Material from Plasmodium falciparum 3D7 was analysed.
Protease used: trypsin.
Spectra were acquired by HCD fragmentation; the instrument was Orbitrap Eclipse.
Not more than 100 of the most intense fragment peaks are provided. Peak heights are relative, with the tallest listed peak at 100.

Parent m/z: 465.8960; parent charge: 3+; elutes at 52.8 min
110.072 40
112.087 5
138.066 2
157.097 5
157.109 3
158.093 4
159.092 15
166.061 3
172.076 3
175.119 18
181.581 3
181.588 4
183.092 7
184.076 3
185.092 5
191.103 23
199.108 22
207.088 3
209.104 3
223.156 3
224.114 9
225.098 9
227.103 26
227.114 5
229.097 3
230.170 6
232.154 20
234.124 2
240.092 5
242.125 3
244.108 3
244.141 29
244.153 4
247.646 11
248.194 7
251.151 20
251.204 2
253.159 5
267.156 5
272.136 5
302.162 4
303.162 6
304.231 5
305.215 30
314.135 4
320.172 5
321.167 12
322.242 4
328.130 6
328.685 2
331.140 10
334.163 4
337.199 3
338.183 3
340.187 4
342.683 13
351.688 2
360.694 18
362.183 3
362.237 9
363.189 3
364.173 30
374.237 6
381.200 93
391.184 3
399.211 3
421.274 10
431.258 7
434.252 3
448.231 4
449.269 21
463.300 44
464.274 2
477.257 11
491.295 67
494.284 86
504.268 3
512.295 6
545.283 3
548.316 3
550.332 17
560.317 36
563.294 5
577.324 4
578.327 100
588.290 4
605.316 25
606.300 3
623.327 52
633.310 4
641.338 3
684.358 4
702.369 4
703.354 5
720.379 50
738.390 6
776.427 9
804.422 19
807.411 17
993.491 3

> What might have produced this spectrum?
1. (+304.21)-WSPELHS(+79.97)R	confident

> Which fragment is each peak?
578.327: b2 | 381.200: y3-H3PO4 | 494.284: y4-H3PO4 | 491.295: b1 | 623.327: y5-H3PO4 | 720.379: y6-H3PO4 | 463.300: a1 | 110.072: immonium H | 560.317: b2-H2O | 305.215: intact tag | 244.141: y2-H3PO4 | 227.103: int PE | 191.103: y3-H3PO4 2+ | 199.108: int PE-CO | 251.151: int LH | 804.422: b4 | 175.119: y1 | 360.694: y6-H3PO4 2+ | 550.332: a2 | 807.411: y7-H3PO4 | 159.092: immonium W | 247.646: y4-H3PO4 2+ | 776.427: a4 | 240.092: y3 2+ | 112.087: immonium R-NH3 | 157.097: int SP-CO | 185.092: int SP | 314.135: int SPE | 158.093: y1-NH3 | 340.187: int PEL | 223.156: int LH-CO | 157.109: y1-H2O

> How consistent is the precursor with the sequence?
The theoretical m/z is 465.8962, which gives an error of -0.5 ppm.

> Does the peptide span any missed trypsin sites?
None present.